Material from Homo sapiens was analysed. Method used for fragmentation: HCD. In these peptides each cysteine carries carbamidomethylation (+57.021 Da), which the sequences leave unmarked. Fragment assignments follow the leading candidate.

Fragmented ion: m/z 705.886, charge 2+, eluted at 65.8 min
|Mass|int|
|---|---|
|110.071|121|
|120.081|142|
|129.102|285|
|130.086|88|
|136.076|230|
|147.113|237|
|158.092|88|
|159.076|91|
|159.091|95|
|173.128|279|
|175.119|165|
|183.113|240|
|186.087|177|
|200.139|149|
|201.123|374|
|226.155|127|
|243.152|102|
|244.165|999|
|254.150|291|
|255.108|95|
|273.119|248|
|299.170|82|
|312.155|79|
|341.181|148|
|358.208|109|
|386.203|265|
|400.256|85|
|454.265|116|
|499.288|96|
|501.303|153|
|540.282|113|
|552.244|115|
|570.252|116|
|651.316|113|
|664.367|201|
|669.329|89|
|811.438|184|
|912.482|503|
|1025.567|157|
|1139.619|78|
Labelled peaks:
F immonium: 120.081
y1-H2O: 129.102
y1-NH3: 130.086
Y immonium: 136.076
y1: 147.113
internal-AN-CO: 158.092
internal-SA: 159.076
a2: 173.128
b2-H2O: 183.113
internal-AN: 186.087
b2: 201.123
y2-H2O: 226.155
y2: 244.165
b3-H2O: 254.150
internal-SAN-H2O: 255.108
internal-SAN: 273.119
internal-ANI: 299.170
a4: 358.208
b4: 386.203
y4: 400.256
b5: 499.288
y5: 501.303
y6: 664.367
y7: 811.438
y8: 912.482
y9: 1025.567
y10: 1139.619
Candidate peptides:
- LSANITFYTGVPK [very high]
Mods: none; Elemental formula: C66H103N15O19; Intensity explained: 80%; From protein: Coagulation factor XIII A chain (F13A1, P00488); Position in protein: 554-566; Organism: Homo sapiens; Order not fixed by the main ion series: L1-S2, G10-V11